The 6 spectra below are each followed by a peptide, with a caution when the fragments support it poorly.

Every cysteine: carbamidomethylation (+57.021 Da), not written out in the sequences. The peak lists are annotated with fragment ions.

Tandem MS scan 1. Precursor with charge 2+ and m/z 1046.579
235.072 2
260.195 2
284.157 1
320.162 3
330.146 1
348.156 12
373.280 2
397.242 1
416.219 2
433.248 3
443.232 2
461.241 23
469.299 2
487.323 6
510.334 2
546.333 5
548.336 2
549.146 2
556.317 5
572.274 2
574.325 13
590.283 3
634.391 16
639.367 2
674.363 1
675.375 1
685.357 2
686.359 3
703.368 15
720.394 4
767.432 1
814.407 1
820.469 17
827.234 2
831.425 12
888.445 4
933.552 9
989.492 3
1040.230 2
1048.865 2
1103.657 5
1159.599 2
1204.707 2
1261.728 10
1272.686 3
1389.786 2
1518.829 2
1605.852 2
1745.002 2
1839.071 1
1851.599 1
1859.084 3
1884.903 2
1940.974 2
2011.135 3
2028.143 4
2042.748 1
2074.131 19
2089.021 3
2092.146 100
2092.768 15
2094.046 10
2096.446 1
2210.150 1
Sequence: none found

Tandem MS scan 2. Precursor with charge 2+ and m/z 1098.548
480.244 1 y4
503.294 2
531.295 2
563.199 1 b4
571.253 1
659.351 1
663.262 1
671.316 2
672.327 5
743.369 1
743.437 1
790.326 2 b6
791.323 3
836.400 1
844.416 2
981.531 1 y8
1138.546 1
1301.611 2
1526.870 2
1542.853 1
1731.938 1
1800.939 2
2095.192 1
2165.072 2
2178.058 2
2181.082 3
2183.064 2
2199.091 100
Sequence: CIECVQPQSLQFIIDAFK
Confidence: weak
Could also be: none in contention

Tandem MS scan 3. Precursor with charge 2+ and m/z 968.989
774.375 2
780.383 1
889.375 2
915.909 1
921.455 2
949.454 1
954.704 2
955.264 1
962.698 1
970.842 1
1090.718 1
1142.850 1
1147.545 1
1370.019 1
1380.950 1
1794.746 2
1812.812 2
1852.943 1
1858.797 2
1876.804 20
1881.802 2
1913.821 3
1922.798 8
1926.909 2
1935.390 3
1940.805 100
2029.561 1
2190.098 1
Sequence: none found

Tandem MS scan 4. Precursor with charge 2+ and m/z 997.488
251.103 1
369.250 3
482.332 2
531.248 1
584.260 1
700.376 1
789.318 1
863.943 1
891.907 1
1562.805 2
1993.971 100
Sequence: no reliable match

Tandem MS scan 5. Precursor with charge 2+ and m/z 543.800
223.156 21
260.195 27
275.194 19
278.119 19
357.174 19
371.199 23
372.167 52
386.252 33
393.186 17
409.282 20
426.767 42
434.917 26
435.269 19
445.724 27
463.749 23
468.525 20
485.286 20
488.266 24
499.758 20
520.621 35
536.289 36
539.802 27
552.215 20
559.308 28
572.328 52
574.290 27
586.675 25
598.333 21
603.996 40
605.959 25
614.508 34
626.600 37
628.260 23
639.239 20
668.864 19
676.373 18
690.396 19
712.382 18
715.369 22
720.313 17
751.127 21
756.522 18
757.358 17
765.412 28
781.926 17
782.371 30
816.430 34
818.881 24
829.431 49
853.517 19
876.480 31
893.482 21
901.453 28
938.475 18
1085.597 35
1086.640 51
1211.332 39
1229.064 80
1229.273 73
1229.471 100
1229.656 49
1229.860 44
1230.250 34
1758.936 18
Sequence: not identified

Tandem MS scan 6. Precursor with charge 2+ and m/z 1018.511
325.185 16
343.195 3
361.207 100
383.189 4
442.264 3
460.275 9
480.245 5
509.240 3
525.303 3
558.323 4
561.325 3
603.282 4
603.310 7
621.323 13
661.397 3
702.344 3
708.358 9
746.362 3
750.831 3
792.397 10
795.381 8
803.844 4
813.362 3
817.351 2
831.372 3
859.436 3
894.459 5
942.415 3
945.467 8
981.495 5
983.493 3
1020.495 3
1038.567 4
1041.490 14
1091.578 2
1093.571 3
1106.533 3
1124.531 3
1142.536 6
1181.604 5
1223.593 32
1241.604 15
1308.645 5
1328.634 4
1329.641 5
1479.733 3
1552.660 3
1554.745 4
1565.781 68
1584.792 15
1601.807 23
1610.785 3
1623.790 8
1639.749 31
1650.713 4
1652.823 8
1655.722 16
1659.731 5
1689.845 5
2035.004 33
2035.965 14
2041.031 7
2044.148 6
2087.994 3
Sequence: unidentified

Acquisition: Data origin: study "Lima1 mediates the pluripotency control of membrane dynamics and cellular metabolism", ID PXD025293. The biological source of the sample is Mus musculus. Digested with trypsin. Measurements were performed with timsTOF Pro as the instrument. Multiply charged fragments may be listed at their singly charged m/z, since the data were charge-deconvoluted.